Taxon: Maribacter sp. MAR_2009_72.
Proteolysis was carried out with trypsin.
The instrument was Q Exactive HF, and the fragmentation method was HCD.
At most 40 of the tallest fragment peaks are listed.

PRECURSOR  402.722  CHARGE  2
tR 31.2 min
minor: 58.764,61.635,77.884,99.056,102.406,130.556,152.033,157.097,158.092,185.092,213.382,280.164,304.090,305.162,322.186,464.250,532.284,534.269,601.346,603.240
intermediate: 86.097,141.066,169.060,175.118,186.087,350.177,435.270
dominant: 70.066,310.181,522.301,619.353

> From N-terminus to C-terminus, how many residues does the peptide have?
7 residues long.

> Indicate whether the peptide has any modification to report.
Negative.

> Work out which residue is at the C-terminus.
That is arginine (R).

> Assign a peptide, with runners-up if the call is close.
1) ANPSLFR	firm

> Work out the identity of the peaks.
175.118 y1+
322.186 y2+
435.270 y3+
522.301 y4+
619.353 y5+
310.181 y5++
186.087 b2+
305.162 y2-NH3+
601.346 y5-H2O+
169.060 b2-NH3+
158.092 a2+
157.097 int. PS-CO
185.092 int. PS
70.066 P immonium
86.097 L/I immonium

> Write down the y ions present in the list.
y1, y2, y3, y4 and y5.

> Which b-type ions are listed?
b2.

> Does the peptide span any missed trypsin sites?
Missed sites: 0.